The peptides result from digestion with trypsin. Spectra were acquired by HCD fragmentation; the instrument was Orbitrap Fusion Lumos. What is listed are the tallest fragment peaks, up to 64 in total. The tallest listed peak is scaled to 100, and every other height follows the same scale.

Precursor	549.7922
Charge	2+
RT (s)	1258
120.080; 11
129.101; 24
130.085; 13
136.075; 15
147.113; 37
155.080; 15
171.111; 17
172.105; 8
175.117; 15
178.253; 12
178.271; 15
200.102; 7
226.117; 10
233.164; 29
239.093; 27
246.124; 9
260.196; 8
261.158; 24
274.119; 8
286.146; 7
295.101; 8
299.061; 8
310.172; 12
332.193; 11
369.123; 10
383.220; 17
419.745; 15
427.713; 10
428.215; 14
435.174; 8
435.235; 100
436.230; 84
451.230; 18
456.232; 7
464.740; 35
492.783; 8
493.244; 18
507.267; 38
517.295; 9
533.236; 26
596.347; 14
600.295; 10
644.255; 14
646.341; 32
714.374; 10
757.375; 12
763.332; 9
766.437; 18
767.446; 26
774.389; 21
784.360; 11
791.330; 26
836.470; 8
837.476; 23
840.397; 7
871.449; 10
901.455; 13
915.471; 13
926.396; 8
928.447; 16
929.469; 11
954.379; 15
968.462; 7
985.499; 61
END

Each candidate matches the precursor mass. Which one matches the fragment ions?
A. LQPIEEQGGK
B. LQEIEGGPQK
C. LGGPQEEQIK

(C)
Matches among the b and y ions: 4 for A, 3 for B and 11 for C.

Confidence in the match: confident, 99%
Annotated peaks:
m/z 129.101: y1-H2O
m/z 130.085: y1-NH3
m/z 147.113: y1
m/z 155.080: int GP
m/z 171.111: b2
m/z 226.117: int PQ
m/z 260.196: y2
m/z 427.713: y7-NH3++
m/z 435.235: b5-H2O
m/z 436.230: y7++
m/z 456.232: y8-NH3++
m/z 464.740: y8++
m/z 493.244: y9++
m/z 517.295: y4
m/z 646.341: y5
m/z 757.375: y6-NH3
m/z 774.389: y6
m/z 871.449: y7
m/z 968.462: y9-NH3
m/z 985.499: y9